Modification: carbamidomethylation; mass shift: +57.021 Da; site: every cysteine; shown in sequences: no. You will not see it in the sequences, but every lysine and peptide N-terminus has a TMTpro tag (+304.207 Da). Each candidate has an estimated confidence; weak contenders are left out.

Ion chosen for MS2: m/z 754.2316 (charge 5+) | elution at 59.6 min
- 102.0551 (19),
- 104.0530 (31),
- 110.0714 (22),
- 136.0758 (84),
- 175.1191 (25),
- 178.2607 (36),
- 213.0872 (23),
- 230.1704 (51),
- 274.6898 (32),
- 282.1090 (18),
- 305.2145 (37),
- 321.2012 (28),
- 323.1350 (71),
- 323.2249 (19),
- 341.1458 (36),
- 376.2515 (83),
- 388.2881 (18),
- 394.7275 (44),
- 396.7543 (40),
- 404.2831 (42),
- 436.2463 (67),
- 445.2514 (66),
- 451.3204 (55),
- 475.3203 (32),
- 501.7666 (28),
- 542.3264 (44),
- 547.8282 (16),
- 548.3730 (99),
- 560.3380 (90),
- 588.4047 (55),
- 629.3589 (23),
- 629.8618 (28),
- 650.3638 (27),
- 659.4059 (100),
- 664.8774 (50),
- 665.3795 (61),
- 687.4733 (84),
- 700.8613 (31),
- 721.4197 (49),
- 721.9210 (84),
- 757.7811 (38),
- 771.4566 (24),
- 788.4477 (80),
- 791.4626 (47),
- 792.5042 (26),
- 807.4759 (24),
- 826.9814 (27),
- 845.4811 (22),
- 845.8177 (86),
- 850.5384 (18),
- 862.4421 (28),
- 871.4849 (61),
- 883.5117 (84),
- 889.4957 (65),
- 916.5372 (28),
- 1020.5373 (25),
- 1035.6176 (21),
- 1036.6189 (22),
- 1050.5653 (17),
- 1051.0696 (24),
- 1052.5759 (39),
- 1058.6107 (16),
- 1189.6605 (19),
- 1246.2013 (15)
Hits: {"APSVETMVLYTGEKPSEKDQGKR": "firm, 99%"}
PTMs: only the fixed ones; Precursor error: +3.6 ppm; Share of listed intensity explained: 44%; Backbone bonds with an ion: 13 of 22; Protein's organism: Mus musculus; Measured neutral mass: 3766.122 Da
Peaks accounted for: 175.1191: y1 | 792.5042: y4 | 396.7543: y4(2+) | 826.9814: y9(2+) | 757.7811: y12(3+) | 791.4626: y13(3+) | 845.8177: y14(3+) | 883.5117: y15(3+) | 916.5372: y16(3+) | 376.2515: b1 | 560.3380: b3 | 659.4059: b4 | 788.4477: b5 | 889.4957: b6 | 1020.5373: b7 | 542.3264: b3-H2O | 871.4849: b6-H2O | 445.2514: internal-TMVL | 102.0551: imm. E | 104.0530: imm. M | 136.0758: imm. Y | 305.2145: whole tag

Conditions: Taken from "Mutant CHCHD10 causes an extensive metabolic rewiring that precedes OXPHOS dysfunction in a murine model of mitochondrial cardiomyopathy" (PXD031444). This sample is of Mus musculus origin. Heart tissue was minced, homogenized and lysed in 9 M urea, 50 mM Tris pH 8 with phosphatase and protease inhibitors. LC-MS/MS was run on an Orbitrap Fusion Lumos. Sample details: material: heart. The digest was prepared with trypsin. The measurements used Orbitrap Fusion Lumos as the mass spectrometer and HCD for fragmentation.